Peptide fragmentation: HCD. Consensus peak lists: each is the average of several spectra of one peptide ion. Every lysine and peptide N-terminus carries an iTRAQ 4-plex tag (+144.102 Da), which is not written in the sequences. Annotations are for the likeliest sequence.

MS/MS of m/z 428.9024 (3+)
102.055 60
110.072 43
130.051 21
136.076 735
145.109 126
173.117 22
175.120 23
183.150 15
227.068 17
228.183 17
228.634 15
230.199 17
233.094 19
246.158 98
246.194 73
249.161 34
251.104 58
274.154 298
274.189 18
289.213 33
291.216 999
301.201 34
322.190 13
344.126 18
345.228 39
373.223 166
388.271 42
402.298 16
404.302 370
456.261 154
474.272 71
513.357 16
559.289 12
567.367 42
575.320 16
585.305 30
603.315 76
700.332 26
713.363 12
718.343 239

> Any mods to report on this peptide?
No, none to report.

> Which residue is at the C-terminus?
It is lysine (K).

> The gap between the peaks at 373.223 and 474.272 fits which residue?
Taking the difference yields 101.049, in agreement with threonine (T), residue mass 101.048.

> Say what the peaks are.
y1: 291.216
y2: 404.302
y3: 567.367
b1: 274.154
b2: 373.223
b3: 474.272
b4: 603.315
b5: 718.343
y1-NH3: 274.189
b3-H2O: 456.261
b4-H2O: 585.305
b5-H2O: 700.332
a1: 246.158
a2: 345.228
a4: 575.320
E immonium: 102.055
Y immonium: 136.076
whole tag: 145.109

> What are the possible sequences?
EVTEDYIK (confident, 99%)